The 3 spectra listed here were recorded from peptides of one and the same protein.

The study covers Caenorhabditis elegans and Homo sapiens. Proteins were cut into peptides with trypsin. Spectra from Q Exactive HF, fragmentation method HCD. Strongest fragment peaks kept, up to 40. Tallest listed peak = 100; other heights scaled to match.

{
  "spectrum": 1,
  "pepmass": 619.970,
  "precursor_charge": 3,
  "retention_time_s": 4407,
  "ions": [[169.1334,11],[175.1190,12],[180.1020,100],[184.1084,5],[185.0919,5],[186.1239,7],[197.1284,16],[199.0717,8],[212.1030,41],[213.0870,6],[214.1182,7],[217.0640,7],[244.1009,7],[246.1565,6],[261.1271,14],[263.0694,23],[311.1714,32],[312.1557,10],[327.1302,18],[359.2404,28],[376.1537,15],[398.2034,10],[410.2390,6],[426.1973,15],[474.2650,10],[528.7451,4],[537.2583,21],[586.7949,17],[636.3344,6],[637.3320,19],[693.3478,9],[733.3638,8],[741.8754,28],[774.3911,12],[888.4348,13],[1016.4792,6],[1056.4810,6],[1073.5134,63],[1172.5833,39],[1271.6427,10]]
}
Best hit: IM(ox)DPNVVGQNHYDIAR (firm)
Marked peaks:
ion	m/z
y1+	175.12
internal PN-CO	184.11
internal DP-CO	185.09
internal NV-CO	186.12
b2-CH4SO+	197.13
internal PN	212.10
internal DP	213.09
internal NV	214.12
y2+	246.16
b2+	261.13
internal M(ox)D	263.07
internal PNV	311.17
b3-CH4SO+	312.16
internal DPN	327.13
y3+	359.24
b3+	376.15
internal PNVV	410.24
internal DPNV	426.20
y4+	474.27
y9-NH3++	528.75
y9++	537.26
y10++	586.79
y11++	636.33
y5+	637.33
y12++	693.35
y13-NH3++	733.36
y13++	741.88
y6+	774.39
y7+	888.43
y9-NH3+	1056.48
y9+	1073.51
y10+	1172.58
y11+	1271.64

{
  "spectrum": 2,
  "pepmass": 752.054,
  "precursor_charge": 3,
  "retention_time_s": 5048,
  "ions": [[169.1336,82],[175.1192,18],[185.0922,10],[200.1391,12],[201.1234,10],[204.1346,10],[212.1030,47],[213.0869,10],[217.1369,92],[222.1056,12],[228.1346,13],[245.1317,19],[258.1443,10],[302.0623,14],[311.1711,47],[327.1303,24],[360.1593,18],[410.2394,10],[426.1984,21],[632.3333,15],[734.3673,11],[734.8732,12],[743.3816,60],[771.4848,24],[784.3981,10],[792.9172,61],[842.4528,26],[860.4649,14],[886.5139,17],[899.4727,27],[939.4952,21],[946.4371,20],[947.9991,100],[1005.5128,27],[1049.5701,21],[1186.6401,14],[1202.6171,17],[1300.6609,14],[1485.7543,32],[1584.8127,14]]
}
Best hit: IMDPNVVGQNHYDIARGVQK (firm)
Marked peaks:
ion	m/z
internal DP-CO	185.09
internal VQ-CO	200.14
internal PN	212.10
internal DP	213.09
a2+	217.14
internal VQ	228.13
b2+	245.13
y2-NH3+	258.14
internal PNV	311.17
internal DPN	327.13
b3+	360.16
internal PNVV	410.24
internal DPNV	426.20
y17+++	632.33
y13-H2O++	734.37
y13-NH3++	734.87
y13++	743.38
y7+	771.48
y14-NH3++	784.40
y14++	792.92
y15++	842.45
y8+	886.51
y16++	899.47
y17-NH3++	939.50
y17++	948.00
y18++	1005.51
y9+	1049.57
y10+	1186.64
y13+	1485.75
y14+	1584.81

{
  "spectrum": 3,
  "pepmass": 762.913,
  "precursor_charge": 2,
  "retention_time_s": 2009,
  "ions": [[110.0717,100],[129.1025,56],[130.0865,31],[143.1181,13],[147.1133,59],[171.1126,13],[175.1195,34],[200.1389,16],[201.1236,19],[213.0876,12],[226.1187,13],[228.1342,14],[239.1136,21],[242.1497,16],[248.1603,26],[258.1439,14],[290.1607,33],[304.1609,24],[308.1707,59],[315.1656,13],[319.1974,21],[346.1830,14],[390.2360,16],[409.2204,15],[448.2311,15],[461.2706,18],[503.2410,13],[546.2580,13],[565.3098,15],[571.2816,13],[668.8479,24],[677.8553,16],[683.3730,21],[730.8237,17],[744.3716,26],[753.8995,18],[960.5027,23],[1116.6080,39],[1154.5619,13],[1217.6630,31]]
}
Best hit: GIHTGVATQQAAAATK (firm)
Marked peaks:
ion	m/z
H immonium	110.07
y1-H2O+	129.10
y1-NH3+	130.09
a2+	143.12
y1+	147.11
b2+	171.11
internal GVA	228.13
internal HT	239.11
y2+	248.16
internal TGV	258.14
b3-H2O+	290.16
b3+	308.17
internal AAAT	315.17
y3+	319.20
y4+	390.24
b4+	409.22
b5-H2O+	448.23
y5+	461.27
b6+	565.31
y14-H2O++	668.85
y14++	677.86
precursor-H2O++	753.90
y10+	960.50
y12+	1116.61
y13+	1217.66

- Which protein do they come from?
  ATP synthase subunit beta, mitochondrial (atp-2, P46561, Caenorhabditis elegans).

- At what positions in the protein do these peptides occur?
  GIHTGVATQQAAAATK (43-58), IMDPNVVGQNHYDIAR (416-431), IMDPNVVGQNHYDIARGVQK (416-435).

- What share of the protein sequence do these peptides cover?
  covered=36; length=538 residues; coverage=7%